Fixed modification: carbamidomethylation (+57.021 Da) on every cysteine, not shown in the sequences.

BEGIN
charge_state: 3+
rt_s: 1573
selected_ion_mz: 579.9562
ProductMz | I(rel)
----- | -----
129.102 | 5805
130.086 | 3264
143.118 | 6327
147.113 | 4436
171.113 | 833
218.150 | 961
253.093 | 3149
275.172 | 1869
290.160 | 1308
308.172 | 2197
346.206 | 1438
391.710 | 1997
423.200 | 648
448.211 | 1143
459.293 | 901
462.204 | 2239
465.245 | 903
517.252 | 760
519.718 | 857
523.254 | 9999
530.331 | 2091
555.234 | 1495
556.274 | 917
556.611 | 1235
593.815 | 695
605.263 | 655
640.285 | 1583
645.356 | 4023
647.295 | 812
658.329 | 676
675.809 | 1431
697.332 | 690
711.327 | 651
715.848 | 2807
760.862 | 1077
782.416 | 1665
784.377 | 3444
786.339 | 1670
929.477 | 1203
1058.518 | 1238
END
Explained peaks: {"y1 +K": 147.113, "y2 +A": 218.150, "y3 +G": 275.172, "y4 +A": 346.206, "y5 +L": 459.293, "y6 +A": 530.331, "y7 +D": 645.356, "y8 +H": 782.416, "y8^2": 391.710, "y9 +F": 929.477, "y9^2": 465.245, "y10 +E": 1058.518, "y11^2 +K": 593.815, "y12^2 +E": 658.329, "y13^2 +D": 715.848, "y14^2 +H": 784.377, "y14^3": 523.254, "y15^3 +V": 556.274, "b2 +AV": 171.113, "b3 +H": 308.172, "b4 +D": 423.200, "b11^2": 640.285, "b14^2 +LAG": 760.862, "y1-H2O": 129.102, "y1-NH3": 130.086, "b3-H2O": 290.160, "a2": 143.118, "internal HD": 253.093, "y15^3 iso1": 556.611}
Best candidate: AVHDEKEFHDALAGAK - very high, 99%
PTMs: none
Chemical formula: C76H116N22O25
Theoretical neutral mass: 1736.8482 Da
Error: -0.8 ppm
Matched intensity: 85%
Cleavages seen: 15 of 15
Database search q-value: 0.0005
From protein: Biotin carboxylase (lpg1829, Q5ZUG9)
Position in protein: 193-208
Organism: Legionella pneumophila
Precursor neutral mass: 1736.847 Da
Order not fixed by the main ion series: none

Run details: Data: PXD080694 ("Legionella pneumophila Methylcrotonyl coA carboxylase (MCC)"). Organisms in this study: Legionella pneumophila subsp. pneumophila and Legionella pneumophila subsp. pneumophila str. Philadelphia 1. Conditions of this sample: strain: Philadelphia 1 (ATCC 33152); extract: StrepXT affinity purification, SDS-PAGE gel band. Digestion protease: trypsin. The instrument was Orbitrap Exploris 240.